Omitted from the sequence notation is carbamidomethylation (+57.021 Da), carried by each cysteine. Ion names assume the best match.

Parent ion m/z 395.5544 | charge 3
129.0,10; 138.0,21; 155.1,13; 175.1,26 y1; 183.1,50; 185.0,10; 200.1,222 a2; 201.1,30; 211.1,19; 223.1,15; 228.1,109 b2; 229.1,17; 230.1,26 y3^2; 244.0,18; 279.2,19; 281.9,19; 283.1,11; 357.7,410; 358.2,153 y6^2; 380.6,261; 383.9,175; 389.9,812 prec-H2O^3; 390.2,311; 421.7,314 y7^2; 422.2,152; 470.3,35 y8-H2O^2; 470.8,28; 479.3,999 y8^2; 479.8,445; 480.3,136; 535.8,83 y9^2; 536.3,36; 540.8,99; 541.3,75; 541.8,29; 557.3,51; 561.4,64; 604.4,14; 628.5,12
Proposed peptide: NLDKPTGQRR (almost certain)
PTMs: none | Cleavages seen: 6 of 9 | From protein: Cell division protein FtsZ (ftsZ, A0A1E7YMY9) | Location: 345-354 | Protein's organism: Acidithiobacillus caldus

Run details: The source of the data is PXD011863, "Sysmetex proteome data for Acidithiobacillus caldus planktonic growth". The biological source of the sample is Acidithiobacillus caldus. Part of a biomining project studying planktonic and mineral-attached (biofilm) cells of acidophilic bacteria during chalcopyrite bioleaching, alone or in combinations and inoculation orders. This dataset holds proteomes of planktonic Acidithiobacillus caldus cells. Sample conditions: material: planktonic cells. The protease here was trypsin. MS/MS acquired on LTQ Orbitrap Elite. Fragment masses are of low resolution, good to about 0.5 m/z.